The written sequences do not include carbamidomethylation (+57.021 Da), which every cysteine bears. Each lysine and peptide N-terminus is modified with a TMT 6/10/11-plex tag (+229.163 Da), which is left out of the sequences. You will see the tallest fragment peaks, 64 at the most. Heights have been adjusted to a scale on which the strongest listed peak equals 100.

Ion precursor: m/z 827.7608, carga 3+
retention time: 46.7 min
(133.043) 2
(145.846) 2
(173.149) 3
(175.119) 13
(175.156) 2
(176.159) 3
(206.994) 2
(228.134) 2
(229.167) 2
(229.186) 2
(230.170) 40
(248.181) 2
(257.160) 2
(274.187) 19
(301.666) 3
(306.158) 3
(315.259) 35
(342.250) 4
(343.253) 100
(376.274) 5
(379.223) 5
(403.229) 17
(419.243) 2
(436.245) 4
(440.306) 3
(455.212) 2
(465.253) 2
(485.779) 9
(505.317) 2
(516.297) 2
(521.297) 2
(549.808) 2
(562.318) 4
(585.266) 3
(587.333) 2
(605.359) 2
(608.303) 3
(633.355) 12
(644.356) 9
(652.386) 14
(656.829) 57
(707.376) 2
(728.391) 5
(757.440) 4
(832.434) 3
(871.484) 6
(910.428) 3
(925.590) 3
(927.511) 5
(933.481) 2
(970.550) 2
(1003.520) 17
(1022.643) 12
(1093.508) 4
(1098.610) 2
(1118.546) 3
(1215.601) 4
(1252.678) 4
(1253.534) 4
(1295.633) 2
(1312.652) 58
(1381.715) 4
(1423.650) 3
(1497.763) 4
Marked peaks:
230.17: intact tag
644.36: b_4
376.27: y_1
757.44: b_5
301.67: y_3-H2O(2+)
505.32: y_2
707.38: y_4
Best hit: VAPM[Oxidation]LGDVSGALEAAM[Oxidation]SDEK
Chance of being right: 0.90
Not ruled out: none
Mods: oxidation on M4 and oxidation on M16
Elemental formula: C99[13C]8H179N23[15N]2O37S2
Calculated mass: 2480.2544 Da
Precursor mass error: +2.5 ppm
Matched intensity: 12%
Cleavages seen: 5 of 19
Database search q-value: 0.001
Precursor neutral mass: 2480.261 Da
Order not fixed by the main ion series: V1-M4, G6-M16, S17-D18
Further peaks fit a co-eluting peptide: LPPDFQPLDEVR, 2+, precursor 827.96. Ions: y_1 175.12, y_2 274.19, y_3 403.23, b_2 440.31, b_4 652.39, y_6 728.39, b_6 927.51, y_8 1003.52, y_9 1118.55, y_10 1215.60, b_9 1252.68, y_11 1312.65, b_10 1381.72

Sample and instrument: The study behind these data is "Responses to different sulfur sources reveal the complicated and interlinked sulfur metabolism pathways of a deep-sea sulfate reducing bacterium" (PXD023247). Taxon: Oceanidesulfovibrio marinus. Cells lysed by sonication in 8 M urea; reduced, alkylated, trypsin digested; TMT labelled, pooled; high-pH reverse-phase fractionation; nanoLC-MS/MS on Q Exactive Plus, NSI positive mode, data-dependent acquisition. Sample conditions: run type: fraction series; strain: CS1; material: cells. Digestion protease: trypsin. Mass spectrometer Q Exactive Plus, fragmentation HCD.